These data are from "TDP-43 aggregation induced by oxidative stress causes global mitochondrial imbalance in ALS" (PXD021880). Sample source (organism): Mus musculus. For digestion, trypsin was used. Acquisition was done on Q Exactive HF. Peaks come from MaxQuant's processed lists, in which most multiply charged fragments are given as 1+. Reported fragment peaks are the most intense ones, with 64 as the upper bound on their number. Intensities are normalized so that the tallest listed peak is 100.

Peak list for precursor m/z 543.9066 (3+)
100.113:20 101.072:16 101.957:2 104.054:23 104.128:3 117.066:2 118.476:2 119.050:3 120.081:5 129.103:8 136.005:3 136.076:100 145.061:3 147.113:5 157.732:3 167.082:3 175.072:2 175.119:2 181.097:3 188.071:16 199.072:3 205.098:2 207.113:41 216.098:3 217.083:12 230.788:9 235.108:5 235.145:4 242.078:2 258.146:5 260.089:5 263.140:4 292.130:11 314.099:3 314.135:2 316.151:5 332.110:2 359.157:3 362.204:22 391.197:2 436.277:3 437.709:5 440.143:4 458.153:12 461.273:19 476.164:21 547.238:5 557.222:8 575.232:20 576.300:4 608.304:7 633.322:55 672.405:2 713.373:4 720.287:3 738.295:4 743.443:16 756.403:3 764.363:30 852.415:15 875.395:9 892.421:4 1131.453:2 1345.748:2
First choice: SGDSEVYQMGDVSQK
Reliability: very strong
Could also be: n/a
Mods: none
Formula: C66H104N18O28S
Theoretical neutral mass: 1628.6988 Da
Explained intensity: 71%
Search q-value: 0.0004
Protein match: Single-stranded DNA-binding protein, mitochondrial (Ssbp1, Q9CYR0)
Position in protein: 67-81
Order not fixed by the main ion series: S1-G2, S4-E5, S13-Q14
Fragment assignments: [(101.072, "Q immonium"), (104.054, "M immonium"), (117.066, "a2"), (129.103, "y1-H2O"), (136.076, "Y immonium"), (145.061, "b2"), (147.113, "y1"), (199.072, "int SE-H2O"), (216.098, "int SQ"), (217.083, "int SE"), (235.145, "int VY-CO"), (242.078, "b3-H2O"), (258.146, "y2-NH3"), (260.089, "b3"), (263.140, "int VY"), (292.130, "int YQ"), (314.099, "int DSE-H2O"), (316.151, "int SEV"), (332.110, "int DSE"), (359.157, "int GDVS"), (362.204, "y3"), (391.197, "int VYQ"), (437.709, "y8-H2O++"), (458.153, "b5-H2O"), (461.273, "y4"), (476.164, "b5"), (547.238, "a6"), (557.222, "b6-H2O"), (575.232, "b6"), (576.300, "y5"), (633.322, "y6"), (720.287, "b7-H2O"), (738.295, "b7"), (764.363, "y7"), (875.395, "y8-NH3"), (892.421, "y8")]